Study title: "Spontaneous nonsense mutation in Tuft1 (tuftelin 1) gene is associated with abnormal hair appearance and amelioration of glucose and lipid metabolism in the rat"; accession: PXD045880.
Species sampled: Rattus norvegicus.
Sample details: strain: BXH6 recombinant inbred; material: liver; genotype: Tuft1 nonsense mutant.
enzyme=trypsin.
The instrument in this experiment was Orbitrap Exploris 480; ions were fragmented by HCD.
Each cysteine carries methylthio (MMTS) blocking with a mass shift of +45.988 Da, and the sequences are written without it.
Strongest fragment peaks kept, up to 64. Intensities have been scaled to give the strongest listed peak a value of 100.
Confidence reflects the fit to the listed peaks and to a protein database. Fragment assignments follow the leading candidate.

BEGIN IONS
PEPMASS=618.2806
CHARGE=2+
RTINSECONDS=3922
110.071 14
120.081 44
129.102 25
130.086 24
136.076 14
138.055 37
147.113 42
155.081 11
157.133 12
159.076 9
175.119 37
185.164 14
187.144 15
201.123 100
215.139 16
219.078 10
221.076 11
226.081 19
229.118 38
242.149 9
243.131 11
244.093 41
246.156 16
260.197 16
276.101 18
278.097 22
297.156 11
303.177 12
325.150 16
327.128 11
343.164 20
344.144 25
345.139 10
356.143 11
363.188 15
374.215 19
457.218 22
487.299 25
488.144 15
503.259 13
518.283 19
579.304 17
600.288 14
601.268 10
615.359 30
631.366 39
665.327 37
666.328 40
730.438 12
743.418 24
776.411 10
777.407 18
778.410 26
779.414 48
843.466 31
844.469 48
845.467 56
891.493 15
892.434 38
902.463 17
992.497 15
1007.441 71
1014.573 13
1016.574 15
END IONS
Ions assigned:
y_1 +R	175.119
y_2 +A	246.156
y_3 +Q	374.215
y_4 +L	487.299
y_5 +Q	615.359
y_6 +Q	743.418
y_8 +DC	1007.441
b_2 +DL	229.118
b_3 +D	344.144
a_2	201.123
Potential peptides:
1. DLDCQQLQAR [99%]
Elemental formula: C48H82N16O18S2 | Explained intensity: 26% | Cleavages seen: 8 of 9 | Source protein: Early endosome antigen 1 (Eea1, A0A8I6AIN6) | Residues: 490-499 | Order not fixed by the main ion series: D1-L2